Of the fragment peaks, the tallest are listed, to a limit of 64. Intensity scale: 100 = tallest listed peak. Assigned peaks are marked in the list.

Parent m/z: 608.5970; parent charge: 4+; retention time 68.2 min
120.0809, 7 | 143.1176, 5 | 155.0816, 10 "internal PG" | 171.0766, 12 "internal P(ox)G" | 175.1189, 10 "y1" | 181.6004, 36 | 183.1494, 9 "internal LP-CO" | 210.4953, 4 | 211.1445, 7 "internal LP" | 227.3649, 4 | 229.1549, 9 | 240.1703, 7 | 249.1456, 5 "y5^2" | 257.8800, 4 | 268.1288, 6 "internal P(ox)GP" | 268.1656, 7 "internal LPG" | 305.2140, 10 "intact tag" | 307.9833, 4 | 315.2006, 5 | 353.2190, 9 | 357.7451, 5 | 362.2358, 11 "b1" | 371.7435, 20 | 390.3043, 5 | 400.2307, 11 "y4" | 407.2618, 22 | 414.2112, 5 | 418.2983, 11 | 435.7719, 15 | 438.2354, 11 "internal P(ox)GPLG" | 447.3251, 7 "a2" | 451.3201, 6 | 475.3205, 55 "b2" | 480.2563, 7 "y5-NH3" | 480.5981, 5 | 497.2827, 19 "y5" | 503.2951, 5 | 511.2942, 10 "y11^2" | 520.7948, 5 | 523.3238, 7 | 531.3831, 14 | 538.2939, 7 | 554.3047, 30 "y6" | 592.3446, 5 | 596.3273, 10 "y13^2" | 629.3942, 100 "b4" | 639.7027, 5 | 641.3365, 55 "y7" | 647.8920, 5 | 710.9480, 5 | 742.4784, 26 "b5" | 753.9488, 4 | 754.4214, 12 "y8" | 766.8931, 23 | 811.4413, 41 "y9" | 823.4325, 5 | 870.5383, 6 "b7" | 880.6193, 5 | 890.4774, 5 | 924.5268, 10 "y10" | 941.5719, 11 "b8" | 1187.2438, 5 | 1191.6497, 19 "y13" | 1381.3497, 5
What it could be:
* (tmtpro)-GLPGIAGALGEP(ox)GPLGISGPPGAR - medium
Observed mass: 2430.359 Da

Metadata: The sample material stems from Mus musculus. Conditions of this sample: multiplex: pooled TMTpro-16plex channels of mixed experimental conditions. Protease for the digest: trypsin. Fragment spectra were generated by HCD and measured on Orbitrap Eclipse.